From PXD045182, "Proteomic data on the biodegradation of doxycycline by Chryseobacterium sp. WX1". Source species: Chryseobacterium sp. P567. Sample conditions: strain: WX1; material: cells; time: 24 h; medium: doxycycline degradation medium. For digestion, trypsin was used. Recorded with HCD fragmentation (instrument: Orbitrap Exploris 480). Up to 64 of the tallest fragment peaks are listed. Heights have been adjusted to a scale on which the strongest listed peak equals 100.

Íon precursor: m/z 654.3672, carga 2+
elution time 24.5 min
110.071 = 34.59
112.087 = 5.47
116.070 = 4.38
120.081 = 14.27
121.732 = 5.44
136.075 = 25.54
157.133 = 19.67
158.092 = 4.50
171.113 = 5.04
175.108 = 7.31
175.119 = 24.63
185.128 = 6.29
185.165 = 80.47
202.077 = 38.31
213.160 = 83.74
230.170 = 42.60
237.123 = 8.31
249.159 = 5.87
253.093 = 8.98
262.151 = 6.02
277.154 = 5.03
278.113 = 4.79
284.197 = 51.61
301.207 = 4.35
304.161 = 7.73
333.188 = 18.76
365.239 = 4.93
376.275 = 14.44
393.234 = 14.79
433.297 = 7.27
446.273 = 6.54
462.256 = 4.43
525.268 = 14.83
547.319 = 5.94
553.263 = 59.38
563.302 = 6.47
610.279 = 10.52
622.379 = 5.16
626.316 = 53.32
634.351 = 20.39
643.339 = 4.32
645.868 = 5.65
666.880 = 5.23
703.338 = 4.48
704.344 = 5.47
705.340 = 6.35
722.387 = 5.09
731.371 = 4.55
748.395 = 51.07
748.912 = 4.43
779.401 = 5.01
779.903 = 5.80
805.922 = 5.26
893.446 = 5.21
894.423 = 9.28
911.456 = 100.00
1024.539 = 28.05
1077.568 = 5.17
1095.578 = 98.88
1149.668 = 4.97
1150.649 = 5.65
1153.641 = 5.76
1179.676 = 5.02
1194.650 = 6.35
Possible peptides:
1) IVAIYNSTIASR (99%)
Modified residues: none | Molecular formula: C58H98N16O18 | Monoisotopic mass: 1306.7245 Da | Precursor mass error: -3.6 ppm | Matched intensity: 60% | From protein: N-acetyltransferase family protein (EU348_21535, A0A411DTI1) | Observed mass: 1306.720 Da | Order taken from the database: none
Annotation:
R-NH3 immonium: 112.09
Y immonium: 136.08
int(AI-CO): 157.13
y1-NH3: 158.09
int(VA): 171.11
y1: 175.12
int(AI): 185.13
a2: 185.17
b2: 213.16
int(IY-CO): 249.16
y2: 262.15
int(IY): 277.15
int(YN): 278.11
b3: 284.20
y3: 333.19
y4: 446.27
y5: 547.32
y6: 634.35
y7-NH3: 731.37
y7: 748.40
y8-H2O: 893.45
y8-NH3: 894.42
y8: 911.46
y9: 1024.54
y10-H2O: 1077.57
y10: 1095.58
y11: 1194.65